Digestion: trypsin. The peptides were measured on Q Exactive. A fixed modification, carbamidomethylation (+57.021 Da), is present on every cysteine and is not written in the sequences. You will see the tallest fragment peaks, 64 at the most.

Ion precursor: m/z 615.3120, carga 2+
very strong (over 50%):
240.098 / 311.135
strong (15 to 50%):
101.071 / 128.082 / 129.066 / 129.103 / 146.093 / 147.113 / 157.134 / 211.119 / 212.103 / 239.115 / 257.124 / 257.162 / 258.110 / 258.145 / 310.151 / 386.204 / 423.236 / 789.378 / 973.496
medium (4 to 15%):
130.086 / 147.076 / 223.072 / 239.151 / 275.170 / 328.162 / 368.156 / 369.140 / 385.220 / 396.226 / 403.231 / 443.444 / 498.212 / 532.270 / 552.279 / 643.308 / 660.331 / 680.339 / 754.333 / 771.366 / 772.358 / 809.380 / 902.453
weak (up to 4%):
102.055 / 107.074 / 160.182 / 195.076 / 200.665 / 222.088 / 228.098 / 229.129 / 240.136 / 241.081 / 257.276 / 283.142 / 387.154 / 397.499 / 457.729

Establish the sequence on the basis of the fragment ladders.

The precursor at m/z 615.3120 with charge 2+ has a neutral mass of 1228.609 Da.

y ladder (C-terminus first), start = water + proton (19.018):
y1 147.113: +128.095 = K
y2 275.170: +128.057 = Q
y3 403.231: +128.061 = Q
y4 532.270: +129.039 = E
y5 660.331: +128.061 = Q
y6 789.378: +129.047 = E
y7 902.453: +113.075 = L/I
y8 973.496: +71.043 = A
Delta mass, final y ion to intact peptide (MH+): 256.12 = possibly Q + Q

Stepping through the b ions from the N-terminus, beginning from a proton (1.007):
b2 257.124: +256.117 = possibly Q + Q
b3 328.162: +71.038 = A

Reading, N- to C-terminus: <gap 256.117>ALEQEQQK (unresolved stretches are given as masses). L stands for leucine or isoleucine, which have the same mass.

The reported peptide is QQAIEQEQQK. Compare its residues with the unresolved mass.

256.117 = QQ (calculated 256.117)
Whole peptide: calculated 1228.605 Da, measured 1228.609.

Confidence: firm, 99%
Peak assignments:
| m/z | ion |
|---|---|
| 147.113 | y1 +K |
| 275.170 | y2 +Q |
| 403.231 | y3 +Q |
| 532.270 | y4 +E |
| 660.331 | y5 +Q |
| 789.378 | y6 +E |
| 902.453 | y7 +I |
| 973.496 | y8 +A |
| 257.124 | b2 +QQ |
| 328.162 | b3 +A |
| 129.103 | y1-H2O |
| 130.086 | y1-NH3 |
| 257.162 | y2-H2O |
| 258.145 | y2-NH3 |
| 385.220 | y3-H2O |
| 386.204 | y3-NH3 |
| 643.308 | y5-NH3 |
| 771.366 | y6-H2O |
| 772.358 | y6-NH3 |
| 239.115 | b2-H2O |
| 240.098 | b2-NH3 |
| 310.151 | b3-H2O |
| 311.135 | b3-NH3 |
| 423.236 | b4-H2O |
| 552.279 | b5-H2O |
| 680.339 | b6-H2O |
| 809.380 | b7-H2O |
| 101.071 | a1 |
| 229.129 | a2 |
| 258.110 | int(EQ) |
| 369.140 | int(EQE-H2O) |
| 387.154 | int(EQE) |
| 102.055 | E immonium |